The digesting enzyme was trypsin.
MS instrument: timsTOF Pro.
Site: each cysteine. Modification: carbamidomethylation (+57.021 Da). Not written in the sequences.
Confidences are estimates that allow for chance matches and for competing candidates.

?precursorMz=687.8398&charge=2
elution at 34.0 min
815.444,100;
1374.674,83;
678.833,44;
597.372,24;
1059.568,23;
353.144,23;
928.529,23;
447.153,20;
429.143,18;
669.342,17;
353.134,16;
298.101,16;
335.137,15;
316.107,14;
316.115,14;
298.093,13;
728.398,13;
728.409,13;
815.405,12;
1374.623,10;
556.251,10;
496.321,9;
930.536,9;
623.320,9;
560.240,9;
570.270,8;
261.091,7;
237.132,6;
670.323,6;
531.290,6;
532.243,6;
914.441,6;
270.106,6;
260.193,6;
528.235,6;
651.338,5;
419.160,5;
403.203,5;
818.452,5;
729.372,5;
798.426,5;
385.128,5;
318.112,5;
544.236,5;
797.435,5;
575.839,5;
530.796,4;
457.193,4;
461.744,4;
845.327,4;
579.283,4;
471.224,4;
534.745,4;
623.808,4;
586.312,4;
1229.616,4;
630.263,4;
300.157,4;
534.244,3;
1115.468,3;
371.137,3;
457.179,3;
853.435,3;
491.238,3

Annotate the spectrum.
260.193	y2
496.321	y4
597.372	y5
728.409	y6
815.444	y7
928.529	y8
1059.568	y9
623.320	y11 2+
316.115	b3
447.153	b4
560.240	b5
1115.468	b10
797.435	y7-H2O
798.426	y7-NH3
298.101	b3-H2O
429.143	b4-H2O
419.160	a4
532.243	a5
678.833	prec-H2O 2+
1374.674	prec
237.132	internal HV
261.091	internal EM
318.112	internal GEM

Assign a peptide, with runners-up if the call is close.
EGEMLSMTHVLK, probability 99%

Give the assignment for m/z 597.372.
At m/z 597.372: y5, corresponding to the last 5 residues (THVLK), charge 1+.

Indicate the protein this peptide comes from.
Phosphoesterase (CCNA_01190, A0A0H3C7I9), residues 450 to 461.

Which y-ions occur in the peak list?
y2, y4, y5, y6, y7, y8, y9 and y11.

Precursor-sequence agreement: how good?
Theoretical m/z = 687.8414, thus error = -2.4 ppm.